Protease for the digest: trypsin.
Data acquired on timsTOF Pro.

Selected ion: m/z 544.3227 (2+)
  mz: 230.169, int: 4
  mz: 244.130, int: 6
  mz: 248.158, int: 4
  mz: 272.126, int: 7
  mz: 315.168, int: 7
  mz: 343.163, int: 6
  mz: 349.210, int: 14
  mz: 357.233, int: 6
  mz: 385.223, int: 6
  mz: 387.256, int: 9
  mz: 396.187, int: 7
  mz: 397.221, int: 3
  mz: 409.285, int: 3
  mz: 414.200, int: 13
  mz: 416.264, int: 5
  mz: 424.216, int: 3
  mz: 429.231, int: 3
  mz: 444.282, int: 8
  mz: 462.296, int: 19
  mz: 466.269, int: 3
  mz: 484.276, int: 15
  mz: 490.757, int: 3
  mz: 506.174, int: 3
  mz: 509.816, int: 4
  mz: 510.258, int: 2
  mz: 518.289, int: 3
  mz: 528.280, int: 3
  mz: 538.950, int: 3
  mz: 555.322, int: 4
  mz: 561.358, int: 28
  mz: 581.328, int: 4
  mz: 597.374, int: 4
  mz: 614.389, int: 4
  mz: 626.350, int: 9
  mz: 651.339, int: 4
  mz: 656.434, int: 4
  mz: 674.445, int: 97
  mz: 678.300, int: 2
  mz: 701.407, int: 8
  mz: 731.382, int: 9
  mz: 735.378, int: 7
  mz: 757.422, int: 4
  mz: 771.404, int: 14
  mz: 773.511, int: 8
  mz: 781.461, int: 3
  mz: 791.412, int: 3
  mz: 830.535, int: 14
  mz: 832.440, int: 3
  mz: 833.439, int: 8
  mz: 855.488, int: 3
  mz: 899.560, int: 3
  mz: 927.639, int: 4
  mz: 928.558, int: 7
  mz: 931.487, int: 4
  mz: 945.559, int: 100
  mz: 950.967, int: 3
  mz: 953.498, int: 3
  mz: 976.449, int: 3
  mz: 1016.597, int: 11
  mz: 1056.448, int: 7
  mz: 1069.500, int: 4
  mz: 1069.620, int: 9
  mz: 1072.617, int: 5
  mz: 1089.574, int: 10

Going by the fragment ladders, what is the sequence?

The precursor m/z of 544.3227 at charge 2+ translates to a neutral mass of 1086.631 Da.

Reading the y ions from the C-terminus, with water plus a proton (19.018) as the start:
y2 248.158: +229.140 = possibly K + T (order not shown)
y3 349.210: +101.052 = T
y4 462.296: +113.086 = L/I
y5 561.358: +99.062 = V
y6 674.445: +113.087 = L/I
y7 773.511: +99.066 = V
y8 830.535: +57.024 = G
y9 945.559: +115.024 = a gap consistent with D
y10 1016.597: +71.038 = A
Remaining mass between the last y ion and MH+: 71.04 = A

The b ladder begins at 1.007 (a proton) and is read from the N-terminus:
b? 414.200: +413.193 = an unassigned stretch
b? 626.350: +212.150 = possibly L/I + V (order not shown)

Putting the steps together: AA[115.024]GVLVLT[229.140]. This is not a full sequence. Mass does not tell L from I, so L stands for either.

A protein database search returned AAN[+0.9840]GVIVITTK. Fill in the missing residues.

115.024: N[+0.9840], 115.027 by calculation
229.140: TK, 229.143 by calculation
Peptide mass: 1086.628 Da (calculated).

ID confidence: 99%
Annotated peaks: 248.158 -> y(2), 272.126 -> internal N[+0.9840]GV, 343.163 -> internal AN[+0.9840]GV, 349.210 -> y(3), 387.256 -> y(7)(2+), 396.187 -> b(5)-H2O, 414.200 -> b(5), 444.282 -> y(4)-H2O, 462.296 -> y(4), 510.258 -> b(6)-NH3, 561.358 -> y(5), 626.350 -> b(7), 656.434 -> y(6)-H2O, 674.445 -> y(6), 773.511 -> y(7), 830.535 -> y(8), 945.559 -> y(9), 1016.597 -> y(10)